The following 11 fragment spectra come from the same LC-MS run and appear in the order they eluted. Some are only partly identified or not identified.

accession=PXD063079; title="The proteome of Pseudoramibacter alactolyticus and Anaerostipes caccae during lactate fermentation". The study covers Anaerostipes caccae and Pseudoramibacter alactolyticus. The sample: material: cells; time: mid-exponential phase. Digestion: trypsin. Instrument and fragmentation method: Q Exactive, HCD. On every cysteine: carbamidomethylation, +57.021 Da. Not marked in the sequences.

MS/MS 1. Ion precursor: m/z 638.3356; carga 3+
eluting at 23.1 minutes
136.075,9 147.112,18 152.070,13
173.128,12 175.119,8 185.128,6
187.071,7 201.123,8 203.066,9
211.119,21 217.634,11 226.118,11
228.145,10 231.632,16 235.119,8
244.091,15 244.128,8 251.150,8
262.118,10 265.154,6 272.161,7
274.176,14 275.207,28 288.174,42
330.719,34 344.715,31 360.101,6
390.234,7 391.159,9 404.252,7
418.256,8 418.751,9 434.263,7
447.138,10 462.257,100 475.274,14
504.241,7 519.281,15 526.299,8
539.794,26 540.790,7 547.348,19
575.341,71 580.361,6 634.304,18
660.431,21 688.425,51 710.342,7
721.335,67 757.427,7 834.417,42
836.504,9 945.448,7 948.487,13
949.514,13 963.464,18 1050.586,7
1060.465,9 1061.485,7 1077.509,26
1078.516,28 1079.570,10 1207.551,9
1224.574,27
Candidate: ARPHLIFNELSDEDKK picked at isotope +1
Conf.: very strong, 99%
Peaks accounted for:
136.075,9[unassigned] 147.112,18[y1] 152.070,13[unassigned]
173.128,12[int LS-CO] 175.119,8[unassigned] 185.128,6[unassigned]
187.071,7[unassigned] 201.123,8[int LS] 203.066,9[int SD]
211.119,21[b2-NH3] 217.634,11[unassigned] 226.118,11[unassigned]
228.145,10[b2] 231.632,16[b4²⁺] 235.119,8[int PH]
244.091,15[int NE] 244.128,8[int DK] 251.150,8[int HL]
262.118,10[int FN] 265.154,6[unassigned] 272.161,7[unassigned]
274.176,14[unassigned] 275.207,28[y2] 288.174,42[b5²⁺]
330.719,34[unassigned] 344.715,31[b6²⁺] 360.101,6[int DED]
390.234,7[y3] 391.159,9[int FNE] 404.252,7[unassigned]
418.256,8[unassigned] 418.751,9[unassigned] 434.263,7[a4]
447.138,10[int SDED] 462.257,100[b4] 475.274,14[b8²⁺]
504.241,7[unassigned] 519.281,15[y4] 526.299,8[unassigned]
539.794,26[b9²⁺] 540.790,7[unassigned] 547.348,19[a5]
575.341,71[b5] 580.361,6[unassigned] 634.304,18[y5]
660.431,21[a6] 688.425,51[b6] 710.342,7[unassigned]
721.335,67[y6] 757.427,7[unassigned] 834.417,42[y7]
836.504,9[unassigned] 945.448,7[y8-H2O] 948.487,13[unassigned]
949.514,13[unassigned] 963.464,18[y8] 1050.586,7[unassigned]
1060.465,9[unassigned] 1061.485,7[unassigned] 1077.509,26[y9]
1078.516,28[y9 13C] 1079.570,10[unassigned] 1207.551,9[y10-NH3]
1224.574,27[y10]

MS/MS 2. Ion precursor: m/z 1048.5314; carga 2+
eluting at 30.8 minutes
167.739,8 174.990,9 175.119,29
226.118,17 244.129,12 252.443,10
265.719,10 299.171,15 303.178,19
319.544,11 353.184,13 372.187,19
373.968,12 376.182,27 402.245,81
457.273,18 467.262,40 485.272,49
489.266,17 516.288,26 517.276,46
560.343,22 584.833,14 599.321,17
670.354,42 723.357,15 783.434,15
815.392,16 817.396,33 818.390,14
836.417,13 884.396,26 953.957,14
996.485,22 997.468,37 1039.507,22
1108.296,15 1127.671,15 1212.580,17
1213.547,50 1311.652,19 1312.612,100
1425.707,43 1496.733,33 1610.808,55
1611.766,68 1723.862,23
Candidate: AGDKINAIVTDLHDDN(deam)GAVR picked at isotope +1
Conf.: strong, 90%
Peaks accounted for:
167.739,8[unassigned] 174.990,9[unassigned] 175.119,29[y1]
226.118,17[unassigned] 244.129,12[int DK] 252.443,10[unassigned]
265.719,10[unassigned] 299.171,15[int INA] 303.178,19[unassigned]
319.544,11[unassigned] 353.184,13[unassigned] 372.187,19[b4]
373.968,12[unassigned] 376.182,27[unassigned] 402.245,81[y4]
457.273,18[unassigned] 467.262,40[b5-H2O] 485.272,49[b5]
489.266,17[unassigned] 516.288,26[unassigned] 517.276,46[y5]
560.343,22[unassigned] 584.833,14[unassigned] 599.321,17[b6]
670.354,42[b7] 723.357,15[unassigned] 783.434,15[b8]
815.392,16[unassigned] 817.396,33[unassigned] 818.390,14[unassigned]
836.417,13[unassigned] 884.396,26[y8] 953.957,14[unassigned]
996.485,22[unassigned] 997.468,37[y9] 1039.507,22[prec-NH3²⁺]
1108.296,15[unassigned] 1127.671,15[unassigned] 1212.580,17[unassigned]
1213.547,50[y11] 1311.652,19[unassigned] 1312.612,100[y12]
1425.707,43[y13] 1496.733,33[y14] 1610.808,55[unassigned]
1611.766,68[unassigned] 1723.862,23[y16]

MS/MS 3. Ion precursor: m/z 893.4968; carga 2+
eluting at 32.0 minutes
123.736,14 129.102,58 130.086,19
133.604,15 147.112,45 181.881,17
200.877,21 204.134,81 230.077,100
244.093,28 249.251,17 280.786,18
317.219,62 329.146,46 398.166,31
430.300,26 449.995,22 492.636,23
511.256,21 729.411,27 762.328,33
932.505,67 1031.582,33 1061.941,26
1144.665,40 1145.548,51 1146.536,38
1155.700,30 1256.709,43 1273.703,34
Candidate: DNVSLTGTKDNPIILGK picked at isotope +1
Conf.: very strong, 99%
Peaks accounted for:
123.736,14[unassigned] 129.102,58[y1-H2O] 130.086,19[y1-NH3]
133.604,15[unassigned] 147.112,45[y1] 181.881,17[unassigned]
200.877,21[unassigned] 204.134,81[y2] 230.077,100[b2]
244.093,28[unassigned] 249.251,17[unassigned] 280.786,18[unassigned]
317.219,62[y3] 329.146,46[b3] 398.166,31[b4-H2O]
430.300,26[y4] 449.995,22[unassigned] 492.636,23[unassigned]
511.256,21[b5-H2O] 729.411,27[unassigned] 762.328,33[unassigned]
932.505,67[unassigned] 1031.582,33[unassigned] 1061.941,26[unassigned]
1144.665,40[unassigned] 1145.548,51[b11] 1146.536,38[unassigned]
1155.700,30[unassigned] 1256.709,43[y12] 1273.703,34[unassigned]

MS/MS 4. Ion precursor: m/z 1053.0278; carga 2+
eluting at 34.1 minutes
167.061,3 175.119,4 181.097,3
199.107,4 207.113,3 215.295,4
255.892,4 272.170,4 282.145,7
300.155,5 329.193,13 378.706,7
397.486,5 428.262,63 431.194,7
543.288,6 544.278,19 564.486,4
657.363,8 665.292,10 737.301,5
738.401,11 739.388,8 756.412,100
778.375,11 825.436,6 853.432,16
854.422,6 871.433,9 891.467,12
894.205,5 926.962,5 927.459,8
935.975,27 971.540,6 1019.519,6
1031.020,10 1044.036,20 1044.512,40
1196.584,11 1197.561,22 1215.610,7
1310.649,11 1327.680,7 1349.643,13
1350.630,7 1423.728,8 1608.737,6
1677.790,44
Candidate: YAPTTMLIGATNN(deam)GRDVGPR
Conf.: very strong, 99%
Peaks accounted for:
167.061,3[unassigned] 175.119,4[y1] 181.097,3[int PT-H2O]
199.107,4[int PT] 207.113,3[a2] 215.295,4[unassigned]
255.892,4[unassigned] 272.170,4[y2] 282.145,7[int PTT-H2O]
300.155,5[int PTT] 329.193,13[y3] 378.706,7[unassigned]
397.486,5[unassigned] 428.262,63[y4] 431.194,7[int PTTM]
543.288,6[y5] 544.278,19[int PTTML] 564.486,4[unassigned]
657.363,8[int PTTMLI] 665.292,10[b6] 737.301,5[unassigned]
738.401,11[y7-H2O] 739.388,8[y7-NH3] 756.412,100[y7]
778.375,11[b7] 825.436,6[unassigned] 853.432,16[y8-H2O]
854.422,6[y8-NH3] 871.433,9[y8] 891.467,12[b8]
894.205,5[unassigned] 926.962,5[y18-H2O²⁺] 927.459,8[y18-NH3²⁺]
935.975,27[y18²⁺] 971.540,6[unassigned] 1019.519,6[b10]
1031.020,10[unassigned] 1044.036,20[unassigned] 1044.512,40[prec-NH3²⁺]
1196.584,11[y12-H2O] 1197.561,22[y12-NH3] 1215.610,7[unassigned]
1310.649,11[y13-NH3] 1327.680,7[y13] 1349.643,13[b13]
1350.630,7[unassigned] 1423.728,8[y14-NH3] 1608.737,6[unassigned]
1677.790,44[b16]

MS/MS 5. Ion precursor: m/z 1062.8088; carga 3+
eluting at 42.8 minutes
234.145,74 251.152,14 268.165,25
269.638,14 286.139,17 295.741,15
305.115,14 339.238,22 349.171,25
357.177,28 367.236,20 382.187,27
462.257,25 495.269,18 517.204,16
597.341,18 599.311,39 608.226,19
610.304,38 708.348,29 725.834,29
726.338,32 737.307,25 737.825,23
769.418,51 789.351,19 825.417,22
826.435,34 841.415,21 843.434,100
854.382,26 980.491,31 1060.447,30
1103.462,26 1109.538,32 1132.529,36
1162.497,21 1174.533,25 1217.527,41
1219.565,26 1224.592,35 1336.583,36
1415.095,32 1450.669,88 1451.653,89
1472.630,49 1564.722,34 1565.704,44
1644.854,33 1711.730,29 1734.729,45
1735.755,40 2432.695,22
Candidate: AAVDCGYWHLYHFN(deam)PEDEHPFHLDSK picked at isotope +1
Conf.: moderate, 75%
Alternative assignments: AAVDCGYWHLYHFNPEDEHPFHLDSK picked at isotope +2 - very weak, 15%
Deamidation and a 13C precursor both add about 1 Da.
Peaks accounted for (top candidate):
234.145,74[y2] 251.152,14[int HL] 268.165,25[unassigned]
269.638,14[unassigned] 286.139,17[int AVD] 295.741,15[unassigned]
305.115,14[unassigned] 339.238,22[unassigned] 349.171,25[y3]
357.177,28[b4] 367.236,20[unassigned] 382.187,27[int HPF]
462.257,25[y4] 495.269,18[int PFHL] 517.204,16[b5]
597.341,18[unassigned] 599.311,39[y5] 608.226,19[unassigned]
610.304,38[int PFHLD] 708.348,29[unassigned] 725.834,29[y12²⁺]
726.338,32[y12²⁺ 13C] 737.307,25[b7] 737.825,23[unassigned]
769.418,51[unassigned] 789.351,19[unassigned] 825.417,22[y7-H2O]
826.435,34[unassigned] 841.415,21[unassigned] 843.434,100[y7]
854.382,26[unassigned] 980.491,31[y8] 1060.447,30[b9]
1103.462,26[b18²⁺] 1109.538,32[y9] 1132.529,36[unassigned]
1162.497,21[unassigned] 1174.533,25[unassigned] 1217.527,41[unassigned]
1219.565,26[unassigned] 1224.592,35[unassigned] 1336.583,36[b11]
1415.095,32[y22²⁺] 1450.669,88[y12] 1451.653,89[unassigned]
1472.630,49[y23²⁺] 1564.722,34[unassigned] 1565.704,44[y13]
1644.854,33[unassigned] 1711.730,29[unassigned] 1734.729,45[unassigned]
1735.755,40[b14] 2432.695,22[unassigned]

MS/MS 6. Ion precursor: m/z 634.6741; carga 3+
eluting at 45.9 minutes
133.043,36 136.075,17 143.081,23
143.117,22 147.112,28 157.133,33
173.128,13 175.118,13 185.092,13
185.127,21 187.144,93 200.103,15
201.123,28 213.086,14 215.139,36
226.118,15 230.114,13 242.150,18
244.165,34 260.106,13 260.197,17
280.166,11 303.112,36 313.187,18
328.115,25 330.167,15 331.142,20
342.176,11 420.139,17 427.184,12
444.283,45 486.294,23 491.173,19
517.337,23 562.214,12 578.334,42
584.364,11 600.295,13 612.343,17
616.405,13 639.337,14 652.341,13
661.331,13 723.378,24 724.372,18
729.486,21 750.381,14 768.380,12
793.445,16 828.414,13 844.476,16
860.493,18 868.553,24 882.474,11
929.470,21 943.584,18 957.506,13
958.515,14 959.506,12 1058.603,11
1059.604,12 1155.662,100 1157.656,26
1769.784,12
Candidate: AACMQAIPDDVLVELKK picked at isotope +1
Conf.: strong, 90%
Peaks accounted for:
133.043,36[imm C(cam)] 136.075,17[unassigned] 143.081,23[b2]
143.117,22[unassigned] 147.112,28[y1] 157.133,33[unassigned]
173.128,13[unassigned] 175.118,13[unassigned] 185.092,13[unassigned]
185.127,21[unassigned] 187.144,93[unassigned] 200.103,15[unassigned]
201.123,28[unassigned] 213.086,14[unassigned] 215.139,36[unassigned]
226.118,15[unassigned] 230.114,13[unassigned] 242.150,18[unassigned]
244.165,34[unassigned] 260.106,13[unassigned] 260.197,17[unassigned]
280.166,11[unassigned] 303.112,36[b3] 313.187,18[int QAI]
328.115,25[int PDD] 330.167,15[unassigned] 331.142,20[int MQA]
342.176,11[unassigned] 420.139,17[int CMQ] 427.184,12[int PDDV]
444.283,45[unassigned] 486.294,23[unassigned] 491.173,19[int ACMQ]
517.337,23[y4] 562.214,12[b5] 578.334,42[y10²⁺]
584.364,11[unassigned] 600.295,13[unassigned] 612.343,17[unassigned]
616.405,13[y5] 639.337,14[int PDDVLV] 652.341,13[unassigned]
661.331,13[unassigned] 723.378,24[unassigned] 724.372,18[unassigned]
729.486,21[y6] 750.381,14[unassigned] 768.380,12[unassigned]
793.445,16[unassigned] 828.414,13[unassigned] 844.476,16[unassigned]
860.493,18[unassigned] 868.553,24[unassigned] 882.474,11[unassigned]
929.470,21[unassigned] 943.584,18[y8] 957.506,13[unassigned]
958.515,14[unassigned] 959.506,12[unassigned] 1058.603,11[y9]
1059.604,12[y9 13C] 1155.662,100[y10] 1157.656,26[unassigned]
1769.784,12[unassigned]

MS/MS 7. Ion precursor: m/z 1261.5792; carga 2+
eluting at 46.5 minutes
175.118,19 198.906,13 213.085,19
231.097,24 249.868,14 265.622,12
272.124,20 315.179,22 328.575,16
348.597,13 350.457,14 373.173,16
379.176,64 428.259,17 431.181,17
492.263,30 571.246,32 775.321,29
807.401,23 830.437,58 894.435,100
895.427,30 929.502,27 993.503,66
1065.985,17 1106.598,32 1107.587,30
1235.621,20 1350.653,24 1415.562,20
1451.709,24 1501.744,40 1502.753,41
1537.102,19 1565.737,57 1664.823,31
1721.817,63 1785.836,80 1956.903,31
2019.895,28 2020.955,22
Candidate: AAETESFGYNTDEIVSSDIIGM(ox)R picked at isotope +1
Conf.: very strong, 99%
Peaks accounted for:
175.118,19[y1] 198.906,13[unassigned] 213.085,19[int ET-H2O]
231.097,24[int ET] 249.868,14[unassigned] 265.622,12[unassigned]
272.124,20[b3] 315.179,22[y3-CH4SO] 328.575,16[unassigned]
348.597,13[unassigned] 350.457,14[unassigned] 373.173,16[b4]
379.176,64[y3] 428.259,17[y4-CH4SO] 431.181,17[int AETE]
492.263,30[y4] 571.246,32[b6-H2O] 775.321,29[b8-H2O]
807.401,23[y7] 830.437,58[y8-CH4SO] 894.435,100[y8]
895.427,30[unassigned] 929.502,27[y9-CH4SO] 993.503,66[y9]
1065.985,17[y19-H2O²⁺] 1106.598,32[y10] 1107.587,30[unassigned]
1235.621,20[y11] 1350.653,24[y12] 1415.562,20[b13]
1451.709,24[y13] 1501.744,40[y14-CH4SO] 1502.753,41[y14-CH4SO 13C]
1537.102,19[unassigned] 1565.737,57[y14] 1664.823,31[unassigned]
1721.817,63[unassigned] 1785.836,80[y16] 1956.903,31[unassigned]
2019.895,28[unassigned] 2020.955,22[unassigned]

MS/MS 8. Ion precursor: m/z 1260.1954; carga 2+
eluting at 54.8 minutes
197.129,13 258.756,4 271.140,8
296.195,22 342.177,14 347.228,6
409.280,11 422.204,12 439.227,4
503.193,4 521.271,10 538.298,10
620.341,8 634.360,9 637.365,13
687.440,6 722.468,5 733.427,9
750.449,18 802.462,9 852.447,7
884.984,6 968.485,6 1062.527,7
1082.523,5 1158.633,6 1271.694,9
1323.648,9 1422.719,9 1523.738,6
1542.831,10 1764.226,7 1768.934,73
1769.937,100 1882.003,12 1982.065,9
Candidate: VGNAPVVIPEGVDIQIDDQIVTVK picked at isotope +1
Conf.: strong, 90%
Peaks accounted for:
197.129,13[int PV] 258.756,4[unassigned] 271.140,8[b3]
296.195,22[int PVV] 342.177,14[b4] 347.228,6[y3]
409.280,11[int PVVI] 422.204,12[b5-NH3] 439.227,4[b5]
503.193,4[unassigned] 521.271,10[b6-NH3] 538.298,10[b6]
620.341,8[b7-NH3] 634.360,9[unassigned] 637.365,13[b7]
687.440,6[y6] 722.468,5[unassigned] 733.427,9[b8-NH3]
750.449,18[b8] 802.462,9[y7] 852.447,7[unassigned]
884.984,6[unassigned] 968.485,6[unassigned] 1062.527,7[unassigned]
1082.523,5[unassigned] 1158.633,6[y10] 1271.694,9[unassigned]
1323.648,9[unassigned] 1422.719,9[unassigned] 1523.738,6[unassigned]
1542.831,10[y14] 1764.226,7[unassigned] 1768.934,73[y16]
1769.937,100[y16 13C] 1882.003,12[y17] 1982.065,9[unassigned]

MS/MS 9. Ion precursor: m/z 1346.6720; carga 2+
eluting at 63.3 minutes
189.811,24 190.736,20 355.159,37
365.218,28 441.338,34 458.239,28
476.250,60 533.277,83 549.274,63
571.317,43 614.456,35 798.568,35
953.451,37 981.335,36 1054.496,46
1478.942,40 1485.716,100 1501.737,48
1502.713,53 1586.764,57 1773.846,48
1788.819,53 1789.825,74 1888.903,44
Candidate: GGTFLLNTVW(ox)TPEQINEELPASMK picked at isotope +1
Conf.: weak, 45%
Alternative assignments: GGTFLLNTVWTPEQIN(deam)EELPASM(ox)K - very weak, 10%; other - weak, 45%
Peaks accounted for (top candidate):
189.811,24[unassigned] 190.736,20[unassigned] 355.159,37[int PEQ]
365.218,28[unassigned] 441.338,34[unassigned] 458.239,28[b5-H2O]
476.250,60[b5] 533.277,83[y5] 549.274,63[unassigned]
571.317,43[b6-H2O] 614.456,35[unassigned] 798.568,35[unassigned]
953.451,37[unassigned] 981.335,36[unassigned] 1054.496,46[unassigned]
1478.942,40[unassigned] 1485.716,100[y13] 1501.737,48[unassigned]
1502.713,53[unassigned] 1586.764,57[y14] 1773.846,48[unassigned]
1788.819,53[y15] 1789.825,74[y15 13C] 1888.903,44[unassigned]

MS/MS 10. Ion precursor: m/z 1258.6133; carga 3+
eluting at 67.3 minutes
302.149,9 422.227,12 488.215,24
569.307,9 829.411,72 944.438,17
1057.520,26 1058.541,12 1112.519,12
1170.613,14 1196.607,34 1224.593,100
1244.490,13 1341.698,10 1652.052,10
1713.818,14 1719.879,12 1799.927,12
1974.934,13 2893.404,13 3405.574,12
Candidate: TASYADRFQAIPGFADYVQDNTGLILDPYFSSTK picked at isotope +2
Conf.: weak, 55%
Alternative assignments: other - weak, 45%
Peaks accounted for:
302.149,9[int PGF] 422.227,12[y4] 488.215,24[int PGFAD]
569.307,9[unassigned] 829.411,72[y7] 944.438,17[y8]
1057.520,26[y9] 1058.541,12[unassigned] 1112.519,12[unassigned]
1170.613,14[y10] 1196.607,34[a11] 1224.593,100[b11]
1244.490,13[unassigned] 1341.698,10[unassigned] 1652.052,10[unassigned]
1713.818,14[unassigned] 1719.879,12[unassigned] 1799.927,12[unassigned]
1974.934,13[unassigned] 2893.404,13[unassigned] 3405.574,12[unassigned]

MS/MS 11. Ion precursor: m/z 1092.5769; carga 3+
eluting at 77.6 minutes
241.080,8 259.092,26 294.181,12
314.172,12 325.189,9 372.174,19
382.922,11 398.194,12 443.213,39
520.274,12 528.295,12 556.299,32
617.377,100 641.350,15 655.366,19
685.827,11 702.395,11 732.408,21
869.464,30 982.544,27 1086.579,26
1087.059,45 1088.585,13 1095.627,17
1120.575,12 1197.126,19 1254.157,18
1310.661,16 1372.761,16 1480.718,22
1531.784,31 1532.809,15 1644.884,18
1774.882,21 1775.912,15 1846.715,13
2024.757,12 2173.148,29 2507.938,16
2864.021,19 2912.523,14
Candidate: ALEEIVIDGYPTTVELCYLILHDPVFVR picked at isotope +1
Conf.: strong, 90%
Peaks accounted for:
241.080,8[int EE-H2O] 259.092,26[int EE] 294.181,12[unassigned]
314.172,12[b3] 325.189,9[unassigned] 372.174,19[int LEE]
382.922,11[unassigned] 398.194,12[unassigned] 443.213,39[b4]
520.274,12[unassigned] 528.295,12[unassigned] 556.299,32[b5]
617.377,100[y5] 641.350,15[int PTTVEL] 655.366,19[b6]
685.827,11[unassigned] 702.395,11[unassigned] 732.408,21[y6]
869.464,30[y7] 982.544,27[y8] 1086.579,26[y18²⁺]
1087.059,45[unassigned] 1088.585,13[unassigned] 1095.627,17[y9]
1120.575,12[unassigned] 1197.126,19[unassigned] 1254.157,18[y21²⁺]
1310.661,16[y22²⁺] 1372.761,16[unassigned] 1480.718,22[unassigned]
1531.784,31[y12] 1532.809,15[unassigned] 1644.884,18[y13]
1774.882,21[unassigned] 1775.912,15[unassigned] 1846.715,13[unassigned]
2024.757,12[unassigned] 2173.148,29[unassigned] 2507.938,16[unassigned]
2864.021,19[unassigned] 2912.523,14[unassigned]